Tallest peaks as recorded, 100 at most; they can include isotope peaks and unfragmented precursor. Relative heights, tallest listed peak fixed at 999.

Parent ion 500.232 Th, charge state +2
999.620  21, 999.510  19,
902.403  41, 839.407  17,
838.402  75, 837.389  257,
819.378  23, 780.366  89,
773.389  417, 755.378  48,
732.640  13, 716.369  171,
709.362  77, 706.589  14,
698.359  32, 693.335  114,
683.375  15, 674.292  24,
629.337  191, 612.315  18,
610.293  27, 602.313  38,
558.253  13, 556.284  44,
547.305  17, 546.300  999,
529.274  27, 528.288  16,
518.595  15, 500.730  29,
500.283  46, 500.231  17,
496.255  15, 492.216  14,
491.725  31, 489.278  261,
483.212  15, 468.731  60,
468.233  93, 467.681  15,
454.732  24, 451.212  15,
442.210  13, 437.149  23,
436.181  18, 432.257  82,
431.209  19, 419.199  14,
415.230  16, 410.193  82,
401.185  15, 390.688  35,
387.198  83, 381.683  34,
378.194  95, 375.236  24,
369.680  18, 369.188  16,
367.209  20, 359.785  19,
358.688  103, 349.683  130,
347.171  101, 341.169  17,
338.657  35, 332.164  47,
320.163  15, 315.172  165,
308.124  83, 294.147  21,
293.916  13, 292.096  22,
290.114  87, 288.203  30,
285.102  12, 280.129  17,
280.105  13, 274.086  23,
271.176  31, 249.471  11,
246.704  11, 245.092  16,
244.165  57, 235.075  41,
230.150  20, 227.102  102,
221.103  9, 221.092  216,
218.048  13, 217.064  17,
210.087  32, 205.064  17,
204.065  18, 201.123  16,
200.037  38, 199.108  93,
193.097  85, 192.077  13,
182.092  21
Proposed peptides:
1. PEVNEHM[Oxidation]K (toss-up)
Observed mass: 998.449 Da
Peak annotations:
- y2 +M[Oxidation]K, 294.147
- y3 +H, 431.209
- y5 +NE, 674.292
- y7 +EV, 902.403
- b2 +PE, 227.102
- y2-CH4SO, 230.150
- y3-CH4SO, 367.209
- y5-CH4SO, 610.293
- y6-CH4SO, 709.362
- y7-CH4SO, 838.402
- a2, 199.108
- precursor-CH4SO^2, 468.233
- precursor^2, 500.231
- precursor-CH4SO^2 M+1, 468.731
- y7-CH4SO M+1, 839.407

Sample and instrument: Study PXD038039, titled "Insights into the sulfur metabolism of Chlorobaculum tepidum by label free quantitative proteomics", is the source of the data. The analysed material came from Chlorobaculum tepidum TLS. Sample conditions: material: whole cell lysate; time: 20 hours post incubation. Protease for the digest: trypsin. Fragmentation type: HCD.